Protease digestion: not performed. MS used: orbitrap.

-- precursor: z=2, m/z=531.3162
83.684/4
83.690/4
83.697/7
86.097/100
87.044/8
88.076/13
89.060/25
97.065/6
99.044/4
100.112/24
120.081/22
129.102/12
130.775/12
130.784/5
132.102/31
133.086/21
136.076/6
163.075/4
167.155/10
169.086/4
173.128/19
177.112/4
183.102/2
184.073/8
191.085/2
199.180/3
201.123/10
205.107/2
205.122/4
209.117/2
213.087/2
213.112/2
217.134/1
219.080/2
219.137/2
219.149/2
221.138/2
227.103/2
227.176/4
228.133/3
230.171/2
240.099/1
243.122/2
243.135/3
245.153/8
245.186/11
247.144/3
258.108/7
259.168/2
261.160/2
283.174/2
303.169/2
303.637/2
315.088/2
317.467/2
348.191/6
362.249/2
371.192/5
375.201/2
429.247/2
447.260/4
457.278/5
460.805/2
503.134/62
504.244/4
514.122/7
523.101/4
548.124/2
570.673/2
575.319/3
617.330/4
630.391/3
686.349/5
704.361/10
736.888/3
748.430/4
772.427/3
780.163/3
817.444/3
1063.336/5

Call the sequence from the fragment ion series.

The uncharged mass of the precursor at m/z 531.3162 (2+) is 1060.618 Da.

Beginning at a proton (1.007), read the b ions from the N-terminus:
b2 201.123: +200.116 = a gap (could be L/I + S, or T + V, in either order)
b3 348.191: +147.068 = F
b4 447.260: +99.069 = V
b5 575.319: +128.059 = Q
b6 704.361: +129.042 = E
b7 817.444: +113.083 = L/I
Subtracting water and the last b ion from MH+: 226.17 = maybe L/I + L/I

These steps get as far as {200.116}FVQEL{226.17}, leaving the gaps open. Any L could be I.

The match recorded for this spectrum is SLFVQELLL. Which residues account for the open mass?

Gap 200.116 -> SL (200.116)
Gap 226.17 -> LL (226.168)
Calculated mass 1060.617 Da; observed 1060.618 Da.

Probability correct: 0.98
Fragment matches: 132.10 -> y1, 245.19 -> y2, 201.12 -> b2, 348.19 -> b3, 447.26 -> b4, 575.32 -> b5, 704.36 -> b6, 817.44 -> b7, 227.18 -> y2-H2O, 429.25 -> b4-H2O, 686.35 -> b6-H2O, 173.13 -> a2, 371.19 -> QEL internal, 375.20 -> FVQ internal, 504.24 -> FVQE internal, 86.10 -> imm. L/I, 120.08 -> imm. F